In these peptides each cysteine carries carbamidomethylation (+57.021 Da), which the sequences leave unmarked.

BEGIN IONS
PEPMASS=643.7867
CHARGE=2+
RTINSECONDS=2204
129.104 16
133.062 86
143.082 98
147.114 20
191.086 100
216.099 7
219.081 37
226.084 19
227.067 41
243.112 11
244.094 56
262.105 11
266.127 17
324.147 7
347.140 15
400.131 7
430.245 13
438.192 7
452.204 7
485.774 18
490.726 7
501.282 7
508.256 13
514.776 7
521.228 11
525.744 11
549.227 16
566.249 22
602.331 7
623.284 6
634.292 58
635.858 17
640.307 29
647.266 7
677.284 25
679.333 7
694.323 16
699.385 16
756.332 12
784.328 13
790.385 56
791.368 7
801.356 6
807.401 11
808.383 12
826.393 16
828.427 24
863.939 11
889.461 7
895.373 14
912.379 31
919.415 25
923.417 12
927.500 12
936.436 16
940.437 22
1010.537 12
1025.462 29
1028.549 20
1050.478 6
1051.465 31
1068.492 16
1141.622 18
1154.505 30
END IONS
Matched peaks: 133.06 -> y1 +N, 262.11 -> y2 +E, 640.31 -> y5 +HQL, 826.39 -> y6 +W, 940.44 -> y7 +N, 1068.49 -> y8 +Q, 219.08 -> b2 +SM, 347.14 -> b3 +Q, 647.27 -> b5 +NW, 784.33 -> b6 +H, 912.38 -> b7 +Q, 1025.46 -> b8 +L, 1154.51 -> b9 +E, 244.09 -> y2-H2O, 623.28 -> y5-NH3, 808.38 -> y6-H2O, 923.42 -> y7-NH3, 1050.48 -> y8-H2O, 1051.47 -> y8-NH3, 525.74 -> y8-H2O²⁺, 191.09 -> a2, 756.33 -> a6, 243.11 -> int. QN, 266.13 -> int. HQ, 324.15 -> int. WH, 438.19 -> int. NWH, 452.20 -> int. WHQ, 508.26 -> int. HQLE, 566.25 -> int. QNWH
Proposed peptides:
* SMQNWHQLEN, probability 0.99
Theoretical neutral mass: 1285.5510 Da; Intensity explained: 50%; Observed mass: 1285.559 Da; Residues the ladder does not order: S1-M2

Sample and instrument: Origin (species): Homo sapiens. For these spectra the fragmentation method was HCD.